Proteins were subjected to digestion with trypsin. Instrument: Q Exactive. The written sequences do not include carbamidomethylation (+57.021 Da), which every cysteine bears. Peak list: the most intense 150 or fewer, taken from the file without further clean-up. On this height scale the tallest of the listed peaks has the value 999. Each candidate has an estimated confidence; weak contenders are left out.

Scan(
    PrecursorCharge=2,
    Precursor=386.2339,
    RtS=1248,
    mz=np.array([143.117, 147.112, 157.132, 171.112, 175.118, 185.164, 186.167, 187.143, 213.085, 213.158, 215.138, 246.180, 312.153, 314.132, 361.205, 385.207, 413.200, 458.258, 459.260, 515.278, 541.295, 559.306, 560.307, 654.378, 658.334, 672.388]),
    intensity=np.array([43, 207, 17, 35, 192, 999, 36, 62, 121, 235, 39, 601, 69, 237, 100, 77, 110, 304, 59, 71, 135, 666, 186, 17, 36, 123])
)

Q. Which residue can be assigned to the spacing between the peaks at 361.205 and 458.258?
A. The spacing of 97.053 matches proline (P), whose residue mass is 97.053.

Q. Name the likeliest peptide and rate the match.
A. VITPDVK
Chance of being right: 99%
Not ruled out: none

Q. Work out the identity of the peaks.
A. 185.164 a2; 559.306 y5; 246.180 y2; 458.258 y4; 314.132 internal TPD; 213.158 b2; 147.112 y1; 560.307 y5 isotope; 541.295 y5-H2O; 672.388 y6; 213.085 internal PD; 413.200 internal TPDV; 361.205 y3; 312.153 internal PDV; 187.143 internal IT-CO; 459.260 y4 isotope; 215.138 internal IT; 186.167 a2 isotope; 654.378 y6-H2O